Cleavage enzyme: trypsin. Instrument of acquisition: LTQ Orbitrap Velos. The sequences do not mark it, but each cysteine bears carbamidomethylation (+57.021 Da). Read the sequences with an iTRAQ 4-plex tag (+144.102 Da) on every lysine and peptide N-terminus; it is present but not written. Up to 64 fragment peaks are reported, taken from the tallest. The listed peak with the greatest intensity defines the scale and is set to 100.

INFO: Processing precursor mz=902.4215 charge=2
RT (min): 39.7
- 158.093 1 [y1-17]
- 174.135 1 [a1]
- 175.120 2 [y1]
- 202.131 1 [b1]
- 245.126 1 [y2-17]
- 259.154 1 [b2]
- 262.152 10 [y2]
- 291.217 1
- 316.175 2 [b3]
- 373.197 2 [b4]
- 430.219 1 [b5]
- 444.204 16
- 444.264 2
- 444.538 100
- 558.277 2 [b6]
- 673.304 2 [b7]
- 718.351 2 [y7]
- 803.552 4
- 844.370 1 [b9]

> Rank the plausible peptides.
1) GGGGGQDNGLEGLGNDSR [99%]

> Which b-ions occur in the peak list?
b1, b2, b3, b4, b5, b6, b7 and b9.

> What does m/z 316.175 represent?
m/z 316.175 is identified as b3, representing the first 3 residues (GGG), charge 1+.

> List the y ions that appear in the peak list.
y1, y2 and y7.

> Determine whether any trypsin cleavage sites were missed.
There are none.